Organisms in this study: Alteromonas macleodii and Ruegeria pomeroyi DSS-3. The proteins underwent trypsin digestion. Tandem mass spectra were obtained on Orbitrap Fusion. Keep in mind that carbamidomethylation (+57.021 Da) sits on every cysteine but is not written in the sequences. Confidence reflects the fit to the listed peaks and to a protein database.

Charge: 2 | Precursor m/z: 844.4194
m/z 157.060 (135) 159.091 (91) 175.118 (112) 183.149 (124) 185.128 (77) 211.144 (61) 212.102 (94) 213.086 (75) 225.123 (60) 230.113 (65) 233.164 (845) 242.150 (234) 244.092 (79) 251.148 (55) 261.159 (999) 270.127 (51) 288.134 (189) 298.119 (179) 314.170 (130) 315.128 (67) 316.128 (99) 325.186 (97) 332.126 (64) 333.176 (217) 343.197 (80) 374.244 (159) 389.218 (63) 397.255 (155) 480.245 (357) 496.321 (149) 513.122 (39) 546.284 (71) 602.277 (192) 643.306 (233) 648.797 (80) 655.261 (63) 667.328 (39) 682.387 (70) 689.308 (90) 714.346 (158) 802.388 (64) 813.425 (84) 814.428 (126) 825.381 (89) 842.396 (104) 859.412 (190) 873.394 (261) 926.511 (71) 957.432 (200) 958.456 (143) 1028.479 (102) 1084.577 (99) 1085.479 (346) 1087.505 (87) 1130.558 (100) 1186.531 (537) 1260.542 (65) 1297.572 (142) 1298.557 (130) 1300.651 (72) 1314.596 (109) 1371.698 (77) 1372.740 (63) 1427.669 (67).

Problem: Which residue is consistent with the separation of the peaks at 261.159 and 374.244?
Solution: With a residue mass of 113.084, leucine or isoleucine (L/I) matches the gap of 113.085.

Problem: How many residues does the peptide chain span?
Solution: The peptide is 15 residues long.

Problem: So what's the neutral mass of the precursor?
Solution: That works out to 1686.824 Da: (m/z − 1.00728) × 2.

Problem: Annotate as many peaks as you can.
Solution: 212.102 = internal-QT-H2O, 230.113 = internal-QT, 233.164 = a2, 242.150 = internal-LQ, 244.092 = internal-DQ, 261.159 = b2, 315.128 = internal-ADQ, 325.186 = internal-LQT-H2O, 333.176 = y3, 343.197 = internal-LQT, 374.244 = b3, 389.218 = internal-FLQ, 480.245 = y4, 643.306 = y5, 648.797 = y12-H2O++, 714.346 = y6, 825.381 = y7-NH3, 842.396 = y7, 957.432 = y8, 1028.479 = y9, 1085.479 = y10, 1186.531 = y11, 1297.572 = y12-NH3, 1314.596 = y12, 1427.669 = y13

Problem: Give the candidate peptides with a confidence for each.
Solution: LFLQTGADQAYFGEK (secure, 99%)
Likely interfering peptide: IAEMLTAVGLSPDDAGK (2+), giving 185.128 = b2, 314.170 = b3, 602.277 = y6, 689.308 = y7, 802.388 = y8, 859.412 = y9